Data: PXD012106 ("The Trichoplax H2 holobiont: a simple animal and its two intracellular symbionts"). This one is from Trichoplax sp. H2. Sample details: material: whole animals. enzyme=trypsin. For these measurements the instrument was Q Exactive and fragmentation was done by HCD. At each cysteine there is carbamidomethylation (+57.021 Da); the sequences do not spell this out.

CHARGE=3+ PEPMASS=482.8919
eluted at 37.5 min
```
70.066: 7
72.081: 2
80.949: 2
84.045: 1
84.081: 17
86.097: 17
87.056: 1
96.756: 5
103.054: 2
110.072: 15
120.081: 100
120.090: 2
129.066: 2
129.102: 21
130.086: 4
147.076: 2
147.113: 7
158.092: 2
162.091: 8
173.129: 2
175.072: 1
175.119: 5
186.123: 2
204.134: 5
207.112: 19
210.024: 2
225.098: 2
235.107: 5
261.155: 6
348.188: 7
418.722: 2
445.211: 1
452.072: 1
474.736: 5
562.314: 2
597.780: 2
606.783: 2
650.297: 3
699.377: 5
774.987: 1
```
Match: FSSSDSHHTISGGK (0.99)
PTMs: none
Chemical formula: C60H91N19O23
Calculated monoisotopic mass: 1445.6535 Da
Precursor error: +0.2 ppm
Intensity explained: 82%
Backbone bonds with an ion: 9 of 13
Protein match: Peptidase M3A/M3B catalytic domain-containing protein (TRIADDRAFT_51263, B3RI46)
Measured neutral mass: 1445.654 Da
Order not shown by the fragments: S3-S6, T9-I10
Assignments: 84.081 (imm K-NH3); 86.097 (imm L/I); 110.072 (imm H); 120.081 (imm F); 129.102 (y(1)-H2O); 130.086 (y(1)-NH3); 147.076 (internal SS-CO); 147.113 (y(1)); 175.072 (internal SS); 186.123 (y(2)-H2O); 204.134 (y(2)); 207.112 (a(2)); 225.098 (internal SH); 235.107 (b(2)); 261.155 (y(3)); 348.188 (y(4)); 418.722 (y(8)^2+); 562.314 (y(6)); 597.780 (y(12)-H2O^2+); 606.783 (y(12)^2+); 650.297 (y(13)^2+); 699.377 (y(7))